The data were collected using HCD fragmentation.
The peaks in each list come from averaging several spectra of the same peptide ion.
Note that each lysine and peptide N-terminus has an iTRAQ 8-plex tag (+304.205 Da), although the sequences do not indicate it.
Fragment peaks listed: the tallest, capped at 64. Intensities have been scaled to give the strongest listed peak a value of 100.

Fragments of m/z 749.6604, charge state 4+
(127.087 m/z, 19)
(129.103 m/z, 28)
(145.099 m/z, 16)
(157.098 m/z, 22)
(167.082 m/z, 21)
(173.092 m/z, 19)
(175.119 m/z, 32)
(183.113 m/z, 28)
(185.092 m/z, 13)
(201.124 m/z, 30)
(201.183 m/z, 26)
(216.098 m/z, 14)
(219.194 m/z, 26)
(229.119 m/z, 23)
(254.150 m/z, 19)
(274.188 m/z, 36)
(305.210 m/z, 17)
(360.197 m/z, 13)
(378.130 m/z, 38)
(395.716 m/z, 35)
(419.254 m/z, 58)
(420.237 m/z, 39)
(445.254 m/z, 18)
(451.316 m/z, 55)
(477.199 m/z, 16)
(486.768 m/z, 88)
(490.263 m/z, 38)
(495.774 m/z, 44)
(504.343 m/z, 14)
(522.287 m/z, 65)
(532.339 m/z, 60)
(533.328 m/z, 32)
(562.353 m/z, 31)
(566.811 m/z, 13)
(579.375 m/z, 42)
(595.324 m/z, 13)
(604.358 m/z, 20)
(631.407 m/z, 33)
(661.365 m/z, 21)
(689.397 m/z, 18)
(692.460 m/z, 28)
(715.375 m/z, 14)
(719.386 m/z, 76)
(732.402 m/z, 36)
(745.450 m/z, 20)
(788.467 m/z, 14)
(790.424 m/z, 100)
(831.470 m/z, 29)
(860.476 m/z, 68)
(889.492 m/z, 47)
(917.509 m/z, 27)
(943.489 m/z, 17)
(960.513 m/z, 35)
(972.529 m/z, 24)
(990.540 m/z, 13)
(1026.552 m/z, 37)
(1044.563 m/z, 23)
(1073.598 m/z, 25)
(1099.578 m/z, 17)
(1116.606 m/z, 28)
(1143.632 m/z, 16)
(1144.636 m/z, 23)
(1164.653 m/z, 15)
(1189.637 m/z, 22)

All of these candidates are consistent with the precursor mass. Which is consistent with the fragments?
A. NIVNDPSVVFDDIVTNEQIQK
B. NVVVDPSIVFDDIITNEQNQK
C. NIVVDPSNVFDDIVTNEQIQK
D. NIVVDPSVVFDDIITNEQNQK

A, NIVNDPSVVFDDIVTNEQIQK. How many b and y ions match? 11 for A, 4 for B, 8 for C and 5 for D.

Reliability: secure, 99%
Fragment matches: 451.316 = y(1)+, 579.375 = y(2)+, 692.460 = y(3)+, 1164.653 = y(7)+, 419.254 = b(1)+, 532.339 = b(2)+, 631.407 = b(3)+, 745.450 = b(4)+, 860.476 = b(5)+, 1044.563 = b(7)+, 1143.632 = b(8)+, 562.353 = y(2)-NH3+, 1026.552 = b(7)-H2O+, 504.343 = a(2)+, 378.130 = int FDD, 477.199 = int VFDD, 305.210 = cleaved tag